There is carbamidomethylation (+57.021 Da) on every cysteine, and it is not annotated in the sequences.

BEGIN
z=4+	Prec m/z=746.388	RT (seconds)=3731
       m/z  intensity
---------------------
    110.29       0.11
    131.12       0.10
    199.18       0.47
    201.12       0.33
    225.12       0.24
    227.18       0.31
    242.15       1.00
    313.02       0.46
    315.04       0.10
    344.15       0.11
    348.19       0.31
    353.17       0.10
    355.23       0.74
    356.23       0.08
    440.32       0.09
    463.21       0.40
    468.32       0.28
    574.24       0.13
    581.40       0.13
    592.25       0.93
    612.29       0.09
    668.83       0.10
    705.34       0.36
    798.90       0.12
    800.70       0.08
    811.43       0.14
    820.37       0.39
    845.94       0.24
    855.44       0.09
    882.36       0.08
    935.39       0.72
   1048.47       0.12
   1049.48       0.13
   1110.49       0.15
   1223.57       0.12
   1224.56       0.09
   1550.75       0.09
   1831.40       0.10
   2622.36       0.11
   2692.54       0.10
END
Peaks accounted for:
348.19 y3 +NSK
463.21 y4 +D
592.25 y5 +E
705.34 y6 +I
353.17 y6++
820.37 y7 +D
935.39 y8 +D
1048.47 y9 +I
242.15 b2 +LQ
355.23 b3 +I
468.32 b4 +I
581.40 b5 +I
811.43 b14++
574.24 y5-H2O
225.12 b2-NH3
845.94 b15-H2O++
440.32 a4
199.18 internal II-CO
201.12 internal VT
227.18 internal II
344.15 internal IDD
1049.48 y9 M+1
Putative IDs:
1) LQIIIEVTEM(ox)LHNASLLIDDIEDNSK, probable, 90%
Elemental formula: C129H216N32O46S
Calculated mass: 2981.5267 Da
Intensity explained: 78%
Cleavages seen: 12 of 25
Measured neutral mass: 2981.523 Da
Residues whose order the peaks leave open: L1-Q2, E6-A14, S15-L17, N24-K26

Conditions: Source organism: Homo sapiens. The proteins were cleaved with trypsin. The fragmentation method was HCD.